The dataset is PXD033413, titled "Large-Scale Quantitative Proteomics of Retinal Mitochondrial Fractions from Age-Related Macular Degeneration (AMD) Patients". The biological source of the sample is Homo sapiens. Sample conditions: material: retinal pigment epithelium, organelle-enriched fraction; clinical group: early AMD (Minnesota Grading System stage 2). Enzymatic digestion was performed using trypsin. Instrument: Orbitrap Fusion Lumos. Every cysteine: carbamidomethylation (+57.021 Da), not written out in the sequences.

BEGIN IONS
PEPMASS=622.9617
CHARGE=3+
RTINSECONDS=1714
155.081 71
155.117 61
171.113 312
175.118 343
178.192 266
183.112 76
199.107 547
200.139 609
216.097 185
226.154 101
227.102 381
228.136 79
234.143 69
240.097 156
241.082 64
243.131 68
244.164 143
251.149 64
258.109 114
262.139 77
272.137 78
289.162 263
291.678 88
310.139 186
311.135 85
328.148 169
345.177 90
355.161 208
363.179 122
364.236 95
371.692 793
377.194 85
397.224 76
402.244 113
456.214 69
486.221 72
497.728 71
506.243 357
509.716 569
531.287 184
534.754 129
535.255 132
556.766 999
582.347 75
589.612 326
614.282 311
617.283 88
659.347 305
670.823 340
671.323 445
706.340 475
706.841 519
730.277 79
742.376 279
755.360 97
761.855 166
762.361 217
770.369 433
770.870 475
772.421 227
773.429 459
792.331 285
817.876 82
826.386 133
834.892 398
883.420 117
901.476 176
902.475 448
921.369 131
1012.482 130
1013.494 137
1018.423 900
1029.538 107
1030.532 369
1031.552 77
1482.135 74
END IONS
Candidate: TPEQALDTPGDCPPGRR [confident, 99%]
Mods: only the fixed ones
Molecular formula: C76H123N25O28S
Matched intensity: 50%
Bonds covered: 11 of 16
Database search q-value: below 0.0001
Source protein: Endosomal/lysosomal proton channel TMEM175 (TMEM175, Q9BSA9)
Position in protein: 6-22
Organism: Homo sapiens
Explained peaks: 175.118 (y1), 582.347 (y5), 291.678 (y5^2+), 742.376 (y6), 371.692 (y6^2+), 506.243 (y9^2+), 556.766 (y10^2+), 614.282 (y11^2+), 670.823 (y12^2+), 706.340 (y13^2+), 770.369 (y14^2+), 834.892 (y15^2+), 883.420 (y16^2+), 199.107 (b2), 328.148 (b3), 456.214 (b4), 755.360 (b7), 363.179 (y6-NH3^2+), 497.728 (y9-NH3^2+), 761.855 (y14-NH3^2+), 826.386 (y15-NH3^2+), 310.139 (b3-H2O), 171.113 (a2), 617.283 (parent-NH3^3+), 355.161 (internal PEQ), 671.323 (y12^2+ 13C), 706.841 (y13^2+ 13C), 762.361 (y14-NH3^2+ 13C), 770.870 (y14^2+ 13C)
Likely co-fragmented peptide: NIPEDNADMAR (2+), giving 228.136 (b2), 377.194 (y3), 792.331 (y7), 921.369 (y8), 1018.423 (y9)